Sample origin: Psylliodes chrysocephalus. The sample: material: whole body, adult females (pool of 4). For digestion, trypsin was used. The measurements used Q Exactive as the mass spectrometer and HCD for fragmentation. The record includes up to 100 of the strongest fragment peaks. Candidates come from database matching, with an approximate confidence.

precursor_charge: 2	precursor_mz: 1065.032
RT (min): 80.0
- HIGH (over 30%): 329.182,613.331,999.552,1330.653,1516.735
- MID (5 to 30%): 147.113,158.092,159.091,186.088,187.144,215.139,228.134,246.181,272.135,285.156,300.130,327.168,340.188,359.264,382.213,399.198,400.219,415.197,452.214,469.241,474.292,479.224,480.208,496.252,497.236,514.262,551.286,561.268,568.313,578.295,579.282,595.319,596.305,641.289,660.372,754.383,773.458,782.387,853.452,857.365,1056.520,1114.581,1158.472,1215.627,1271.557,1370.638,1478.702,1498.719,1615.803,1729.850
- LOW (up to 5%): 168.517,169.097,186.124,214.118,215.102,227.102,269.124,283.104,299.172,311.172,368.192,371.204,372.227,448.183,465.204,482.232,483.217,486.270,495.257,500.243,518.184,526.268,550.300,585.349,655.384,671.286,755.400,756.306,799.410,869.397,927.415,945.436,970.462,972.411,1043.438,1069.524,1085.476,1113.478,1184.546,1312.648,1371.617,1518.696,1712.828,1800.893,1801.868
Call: TLNANVWDTDPELWDLVK
Posterior probability: 99%
Elemental formula: C97H145N23O31 | Calculated monoisotopic mass: 2128.0477 Da | Matched intensity: 77% | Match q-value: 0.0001 | Protein match: Serine hydroxymethyltransferase (PSYICH_LOCUS1901, A0A9P0CFD9) | Residues: 41-58 | Neutral mass: 2128.049 Da | Residues the ladder does not order: T1-L2, P11-E12
Annotation:
147.113 y1
246.181 y2
359.264 y3
474.292 y4
660.372 y5
773.458 y6
999.552 y8
1114.581 y9
1215.627 y10
1330.653 y11
1516.735 y12
1615.803 y13
1729.850 y14
1800.893 y15
215.139 b2
329.182 b3
400.219 b4
514.262 b5
613.331 b6
799.410 b7
1312.648 y11-H2O
1498.719 y12-H2O
1712.828 y14-NH3
311.172 b3-H2O
382.213 b4-H2O
496.252 b5-H2O
497.236 b5-NH3
595.319 b6-H2O
596.305 b6-NH3
782.387 b7-NH3
1113.478 b10-NH3
187.144 a2
372.227 a4
486.270 a5
1056.520 precursor-NH3^2
158.092 internal NA-CO
186.088 internal NA
186.124 internal NV-CO
214.118 internal NV
227.102 internal PE
228.134 internal LN
285.156 internal ANV
299.172 internal LNA
300.130 internal NAN
340.188 internal PEL
399.198 internal NANV
415.197 internal LWD
526.268 internal PELW
641.289 internal PELWD
754.383 internal PELWDL
159.091 imm. W